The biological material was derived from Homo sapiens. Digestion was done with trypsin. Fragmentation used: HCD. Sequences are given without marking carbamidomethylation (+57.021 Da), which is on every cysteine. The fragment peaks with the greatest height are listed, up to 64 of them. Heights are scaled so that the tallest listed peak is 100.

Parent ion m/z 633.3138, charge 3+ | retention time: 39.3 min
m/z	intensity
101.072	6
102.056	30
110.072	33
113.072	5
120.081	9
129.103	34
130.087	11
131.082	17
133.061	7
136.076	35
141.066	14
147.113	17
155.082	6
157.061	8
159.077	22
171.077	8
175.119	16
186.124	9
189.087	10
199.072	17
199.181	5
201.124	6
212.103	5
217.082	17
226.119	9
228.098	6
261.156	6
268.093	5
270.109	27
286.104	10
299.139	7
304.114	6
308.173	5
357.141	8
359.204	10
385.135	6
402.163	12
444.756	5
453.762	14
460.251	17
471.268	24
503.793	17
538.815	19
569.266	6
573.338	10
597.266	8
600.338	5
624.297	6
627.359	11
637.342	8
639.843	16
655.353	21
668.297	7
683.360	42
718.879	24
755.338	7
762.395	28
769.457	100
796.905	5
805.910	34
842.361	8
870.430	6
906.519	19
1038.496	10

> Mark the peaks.
102.056 [imm(E)], 110.072 [imm(H)], 131.082 [a2], 141.066 [b2-H2O], 159.077 [b2], 175.119 [y1], 189.087 [int(SE-CO)], 199.072 [int(SE-H2O)], 217.082 [int(SE)], 270.109 [b3-H2O], 286.104 [int(SES-H2O)], 304.114 [int(SES)], 308.173 [int(GLH)], 357.141 [b4-H2O], 359.204 [y3], 444.756 [y8-H2O++], 453.762 [y8++], 460.251 [y4], 538.815 [y10++], 573.338 [y5], 639.843 [y12++], 683.360 [y13++], 718.879 [y14++], 762.395 [y15++], 769.457 [y7], 796.905 [y16-H2O++], 805.910 [y16++], 870.430 [y17++], 906.519 [y8]

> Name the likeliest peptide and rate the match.
ASESSASSDGLHPVITPSR (confident, 99%)

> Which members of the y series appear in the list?
y1, y3, y4, y5, y7, y8, y10, y12, y13, y14, y15, y16 and y17.

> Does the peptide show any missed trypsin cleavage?
There are none.

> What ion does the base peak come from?
What appears at m/z 769.457 is y7, namely the last 7 residues (PVITPSR), charge 1+.

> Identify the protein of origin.
Mucin-20 (MUC20, Q8N307), residues 344 to 362.